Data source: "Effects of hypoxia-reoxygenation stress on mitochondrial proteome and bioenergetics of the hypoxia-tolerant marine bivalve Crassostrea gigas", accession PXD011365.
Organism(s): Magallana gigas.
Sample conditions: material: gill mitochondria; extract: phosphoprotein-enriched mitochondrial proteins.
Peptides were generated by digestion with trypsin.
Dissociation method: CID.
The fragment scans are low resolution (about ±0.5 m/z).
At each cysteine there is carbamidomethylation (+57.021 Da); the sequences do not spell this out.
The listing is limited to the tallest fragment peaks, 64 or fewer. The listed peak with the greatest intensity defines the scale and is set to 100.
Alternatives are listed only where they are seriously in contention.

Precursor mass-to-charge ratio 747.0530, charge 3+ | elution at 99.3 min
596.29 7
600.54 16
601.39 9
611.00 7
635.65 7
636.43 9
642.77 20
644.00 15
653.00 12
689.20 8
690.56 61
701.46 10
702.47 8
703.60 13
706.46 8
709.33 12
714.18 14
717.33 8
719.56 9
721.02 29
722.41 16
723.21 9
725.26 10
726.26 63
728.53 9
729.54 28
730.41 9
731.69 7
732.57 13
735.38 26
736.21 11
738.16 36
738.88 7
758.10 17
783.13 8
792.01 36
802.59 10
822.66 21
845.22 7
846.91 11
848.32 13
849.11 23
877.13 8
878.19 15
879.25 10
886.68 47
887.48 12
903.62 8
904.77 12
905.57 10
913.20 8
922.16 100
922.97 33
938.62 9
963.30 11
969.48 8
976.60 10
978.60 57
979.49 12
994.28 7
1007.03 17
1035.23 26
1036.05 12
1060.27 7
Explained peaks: 922.16: y18++, 690.56: y20+++, 978.60: y19++, 886.68: y17++, 1035.23: y20++, 822.66: y16++, 758.10: y15++, 848.32: b16++, 701.46: y14++, 636.43: b12++, 706.46: b14-H2O++, 877.13: b17++, 969.48: y19-H2O++, 596.29: b6
Interpretation: VALLAQELDGTCTGEHGIGLGK 90%
Mass error: +2.6 ppm
Bond coverage: 10 of 21
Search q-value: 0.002
From protein: D-lactate dehydrogenase (cytochrome) (A0A8W8JWI1)
Protein positions: 444-465
Measured neutral mass: 2238.137 Da
Residues whose order the peaks leave open: V1-A2, D9-C12, T13-H16, I18-K22